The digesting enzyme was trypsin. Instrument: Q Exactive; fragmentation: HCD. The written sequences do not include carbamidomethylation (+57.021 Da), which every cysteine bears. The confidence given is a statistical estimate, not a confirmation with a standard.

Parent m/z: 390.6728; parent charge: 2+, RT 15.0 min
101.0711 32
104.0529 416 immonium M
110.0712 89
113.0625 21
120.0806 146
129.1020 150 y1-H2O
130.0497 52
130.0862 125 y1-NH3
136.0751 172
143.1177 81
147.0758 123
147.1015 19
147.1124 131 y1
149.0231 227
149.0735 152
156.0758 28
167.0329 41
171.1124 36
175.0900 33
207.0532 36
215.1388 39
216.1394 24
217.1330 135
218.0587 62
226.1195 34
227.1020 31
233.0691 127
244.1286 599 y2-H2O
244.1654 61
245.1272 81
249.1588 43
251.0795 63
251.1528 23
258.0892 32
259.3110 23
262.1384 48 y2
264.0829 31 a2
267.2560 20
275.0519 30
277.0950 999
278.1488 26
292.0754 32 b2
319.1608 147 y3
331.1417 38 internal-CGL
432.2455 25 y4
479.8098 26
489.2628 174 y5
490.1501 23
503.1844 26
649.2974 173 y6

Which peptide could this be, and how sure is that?
MCGLGDK
Confidence: near certain

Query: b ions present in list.
b2.

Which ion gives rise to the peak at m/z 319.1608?
m/z 319.1608 is assigned as y3, that is, the last 3 residues (GDK), charge 1+.

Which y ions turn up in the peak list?
y1, y2, y3, y4, y5 and y6.

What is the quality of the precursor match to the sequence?
The deviation from the calculated m/z of 390.6726 is +0.6 ppm.